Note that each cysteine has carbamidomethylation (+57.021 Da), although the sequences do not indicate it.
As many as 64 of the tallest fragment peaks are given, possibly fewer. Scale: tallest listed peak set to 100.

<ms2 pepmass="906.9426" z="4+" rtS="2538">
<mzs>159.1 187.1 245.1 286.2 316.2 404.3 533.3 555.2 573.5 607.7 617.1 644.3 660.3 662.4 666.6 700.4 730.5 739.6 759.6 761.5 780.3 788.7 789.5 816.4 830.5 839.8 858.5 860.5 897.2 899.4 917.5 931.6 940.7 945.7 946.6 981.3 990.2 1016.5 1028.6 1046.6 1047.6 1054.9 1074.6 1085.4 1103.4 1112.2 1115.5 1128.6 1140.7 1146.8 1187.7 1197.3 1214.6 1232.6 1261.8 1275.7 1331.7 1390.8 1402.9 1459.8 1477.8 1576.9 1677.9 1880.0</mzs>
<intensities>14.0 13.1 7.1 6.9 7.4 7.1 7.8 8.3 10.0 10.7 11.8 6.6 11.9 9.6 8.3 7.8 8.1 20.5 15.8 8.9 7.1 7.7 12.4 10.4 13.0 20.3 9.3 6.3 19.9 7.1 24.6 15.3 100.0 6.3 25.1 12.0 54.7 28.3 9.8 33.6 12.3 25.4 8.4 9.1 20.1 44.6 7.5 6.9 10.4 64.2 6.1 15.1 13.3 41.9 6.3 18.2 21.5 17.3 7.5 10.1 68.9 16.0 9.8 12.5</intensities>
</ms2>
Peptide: SVGETVSKEVSEVADEVSDTVSDEVTGKVEETVGK
How sure: confident, 99%
Error: -0.3 ppm; Order not shown by the fragments: S1-V2, G3-S7, K8-E9, G27-K28, T32-K35
Ion assignments:
404.3  y(4)
533.3  y(5)
662.4  y(6)
761.5  y(7)
946.6  y(9)
1047.6  y(10)
1146.8  y(11)
1275.7  y(12)
1390.8  y(13)
1477.8  y(14)
739.6  y(14)++
1576.9  y(15)
1677.9  y(16)
839.8  y(16)++
897.2  y(17)++
1880.0  y(18)
940.7  y(18)++
990.2  y(19)++
1054.9  y(20)++
1112.2  y(21)++
1197.3  y(23)++
1261.8  y(24)++
187.1  b(2)
660.3  b(7)
917.5  b(9)
1016.5  b(10)
1232.6  b(12)
617.1  b(12)++
1331.7  b(13)
666.6  b(13)++
1402.9  b(14)
759.6  b(15)++
1074.6  b(21)++
286.2  y(3)-NH3
644.3  y(6)-H2O
1128.6  y(11)-H2O
1459.8  y(14)-H2O
931.6  y(18)-H2O++
981.3  y(19)-H2O++
899.4  b(9)-H2O
1214.6  b(12)-H2O
159.1  a(2)

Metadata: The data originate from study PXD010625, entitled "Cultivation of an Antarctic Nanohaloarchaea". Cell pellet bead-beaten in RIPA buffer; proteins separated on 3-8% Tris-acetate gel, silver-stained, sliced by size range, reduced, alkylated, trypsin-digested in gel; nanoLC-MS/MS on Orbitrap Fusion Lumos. Conditions of this sample: run type: fraction series; organism: Candidatus Nanohaloarchaeum antarcticus with Halorubrum lacusprofundi (enrichment co-culture); material: cells (whole cell protein extract); extract: SDS-PAGE gel slice, in-gel trypsin digest; fraction: gel slice below 52 kDa. Digestion enzyme: trypsin. Analysis was carried out on Orbitrap Fusion Lumos. Fragment tolerance: 0.5 m/z.